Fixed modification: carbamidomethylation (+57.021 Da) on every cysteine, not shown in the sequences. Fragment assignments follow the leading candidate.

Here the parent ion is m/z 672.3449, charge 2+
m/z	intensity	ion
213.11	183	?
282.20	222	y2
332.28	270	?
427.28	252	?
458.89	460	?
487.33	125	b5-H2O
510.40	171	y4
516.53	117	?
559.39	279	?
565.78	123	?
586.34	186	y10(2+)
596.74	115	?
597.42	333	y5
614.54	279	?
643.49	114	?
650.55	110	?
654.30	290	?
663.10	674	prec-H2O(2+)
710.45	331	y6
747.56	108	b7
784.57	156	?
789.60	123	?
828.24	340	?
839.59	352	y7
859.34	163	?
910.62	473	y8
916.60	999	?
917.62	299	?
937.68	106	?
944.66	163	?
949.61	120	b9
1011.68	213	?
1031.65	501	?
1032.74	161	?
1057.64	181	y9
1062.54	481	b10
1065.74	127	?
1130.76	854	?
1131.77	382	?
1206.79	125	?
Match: TANFAELSDIPR[+10.0083]
Estimated probability: 0.99
Modified residues: a heavy SILAC label on R12 | Precursor mass error: -0.3 ppm | Cleavages seen: 9 of 11 | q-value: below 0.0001

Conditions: The sample was obtained from Staphylococcus aureus subsp. aureus str. Newman. Sample conditions: strain: Newman; material: cells; medium: chemically defined medium without methionine; treatment: methionine addition after methionine deprivation; dose: 10 mM methionine. Digestion protease: trypsin. Fragments were measured at unit resolution, so match them within 0.5 m/z.